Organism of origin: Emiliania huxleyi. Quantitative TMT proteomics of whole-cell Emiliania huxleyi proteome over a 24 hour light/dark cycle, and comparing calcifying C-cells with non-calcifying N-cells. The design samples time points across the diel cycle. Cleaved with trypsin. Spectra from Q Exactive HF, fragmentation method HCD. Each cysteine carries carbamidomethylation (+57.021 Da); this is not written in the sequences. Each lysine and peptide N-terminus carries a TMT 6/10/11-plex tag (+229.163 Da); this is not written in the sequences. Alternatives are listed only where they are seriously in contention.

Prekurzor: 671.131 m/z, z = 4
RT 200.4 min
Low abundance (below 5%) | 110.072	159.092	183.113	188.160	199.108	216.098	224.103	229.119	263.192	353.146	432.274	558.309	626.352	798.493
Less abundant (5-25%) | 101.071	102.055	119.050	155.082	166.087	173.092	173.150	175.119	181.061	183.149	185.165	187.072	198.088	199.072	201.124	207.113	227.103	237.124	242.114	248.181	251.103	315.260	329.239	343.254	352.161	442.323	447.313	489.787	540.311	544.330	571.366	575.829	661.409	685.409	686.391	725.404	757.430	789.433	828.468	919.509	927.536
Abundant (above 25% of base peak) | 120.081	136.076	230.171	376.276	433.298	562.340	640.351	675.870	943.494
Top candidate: KFEDTAEAVQSATALVEGK (0.99)
Chemical formula: C110[13C]12H200N25[15N]3O38
Order not fixed by the main ion series: K1-E3, S11-L15
Identified fragments: imm. Q at 101.071, imm. E at 102.055, imm. F at 120.081, internal TA-H2O at 155.082, internal TA at 173.092, internal EG at 187.072, internal QS-H2O at 198.088, internal VE-CO at 201.124, internal QS at 216.098, internal VE at 229.119, intact tag at 230.171, y1 at 376.276, b3²⁺ at 432.274, y2 at 433.298, b4²⁺ at 489.787, b5²⁺ at 540.311, y3-H2O at 544.330, y3 at 562.340, b6²⁺ at 575.829, b7²⁺ at 640.351, y4 at 661.409, b8²⁺ at 675.870, b9²⁺ at 725.404, y13-H2O²⁺ at 757.430, b10²⁺ at 789.433